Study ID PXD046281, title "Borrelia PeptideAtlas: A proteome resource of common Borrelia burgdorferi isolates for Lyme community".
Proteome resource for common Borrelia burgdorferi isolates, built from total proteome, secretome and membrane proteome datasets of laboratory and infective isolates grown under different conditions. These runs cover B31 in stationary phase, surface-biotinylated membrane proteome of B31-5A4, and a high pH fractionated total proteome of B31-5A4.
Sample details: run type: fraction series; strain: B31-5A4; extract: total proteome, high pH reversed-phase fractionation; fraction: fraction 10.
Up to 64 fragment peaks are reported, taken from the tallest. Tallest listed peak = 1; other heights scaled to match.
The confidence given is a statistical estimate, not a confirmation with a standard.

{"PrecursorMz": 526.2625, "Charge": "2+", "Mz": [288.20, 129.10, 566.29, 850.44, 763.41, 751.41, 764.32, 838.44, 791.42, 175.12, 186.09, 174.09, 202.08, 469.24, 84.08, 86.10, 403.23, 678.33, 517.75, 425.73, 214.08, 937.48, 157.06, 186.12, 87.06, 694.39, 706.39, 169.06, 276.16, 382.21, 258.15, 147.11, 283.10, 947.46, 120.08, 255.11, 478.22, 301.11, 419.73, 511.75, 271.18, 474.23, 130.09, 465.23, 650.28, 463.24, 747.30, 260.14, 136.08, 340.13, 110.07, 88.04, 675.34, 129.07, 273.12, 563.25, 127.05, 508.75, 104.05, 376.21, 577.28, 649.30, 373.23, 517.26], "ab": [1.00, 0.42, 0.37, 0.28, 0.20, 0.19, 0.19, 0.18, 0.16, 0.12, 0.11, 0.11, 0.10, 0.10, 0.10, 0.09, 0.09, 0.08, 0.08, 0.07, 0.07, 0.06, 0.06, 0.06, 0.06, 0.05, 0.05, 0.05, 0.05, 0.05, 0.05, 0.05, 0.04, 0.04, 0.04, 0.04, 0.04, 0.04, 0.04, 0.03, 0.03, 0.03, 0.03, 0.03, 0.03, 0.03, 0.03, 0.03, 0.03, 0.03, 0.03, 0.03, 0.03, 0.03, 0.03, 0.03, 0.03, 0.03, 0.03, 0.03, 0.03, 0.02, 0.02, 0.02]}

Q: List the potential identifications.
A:
1. KEIT(ph)PN(deam)LR	99%

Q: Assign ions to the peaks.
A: 175.12 [y1]; 288.20 [y2]; 403.23 [y3]; 258.15 [b2]; 649.30 [b5]; 764.32 [b6]; 271.18 [y2-NH3]; 747.30 [b6-NH3]; 517.26 [prec-H2O++]; 517.75 [prec-NH3++]; 84.08 [imm. K-NH3]; 86.10 [imm. L/I]

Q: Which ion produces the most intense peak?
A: For m/z 288.20, the assignment is y2: the last 2 residues (LR), charge 1+.

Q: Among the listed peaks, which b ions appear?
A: b2, b5 and b6.

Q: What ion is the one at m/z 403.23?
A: The peak at m/z 403.23 is the ion y3, which here means the last 3 residues (NLR), charge 1+.

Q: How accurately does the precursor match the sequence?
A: By calculation the m/z is 526.2628, which means an error of -0.6 ppm.